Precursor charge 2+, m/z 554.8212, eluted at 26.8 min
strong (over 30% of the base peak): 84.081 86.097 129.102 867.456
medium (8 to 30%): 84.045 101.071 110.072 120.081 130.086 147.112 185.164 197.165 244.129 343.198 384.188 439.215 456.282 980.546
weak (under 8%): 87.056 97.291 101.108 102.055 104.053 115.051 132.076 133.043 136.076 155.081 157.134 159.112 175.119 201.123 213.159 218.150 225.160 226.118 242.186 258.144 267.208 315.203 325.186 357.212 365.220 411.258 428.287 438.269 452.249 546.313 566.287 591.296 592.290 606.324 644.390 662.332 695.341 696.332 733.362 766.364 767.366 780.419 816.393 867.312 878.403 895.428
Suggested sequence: KISTINSFAK
Assignment confidence: 99%
Monoisotopic mass: 1107.6288 Da
Precursor error: -0.9 ppm
Matched intensity: 59%
Backbone bonds with an ion: 8 of 9
Ions assigned: 84.08 [immonium K-NH3], 86.10 [immonium L/I], 87.06 [immonium N], 101.11 [a1], 120.08 [immonium F], 129.10 [y1-H2O], 130.09 [y1-NH3], 147.11 [y1], 201.12 [y2-NH3], 218.15 [y2], 225.16 [b2-NH3], 242.19 [b2], 365.22 [y3], 452.25 [y4], 546.31 [parent-NH3^2], 566.29 [y5], 780.42 [y7], 867.46 [y8], 980.55 [y9]

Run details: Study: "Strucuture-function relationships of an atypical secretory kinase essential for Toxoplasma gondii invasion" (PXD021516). Organism: Toxoplasma gondii GT1. Digest: trypsin. MS instrument: Q Exactive Plus.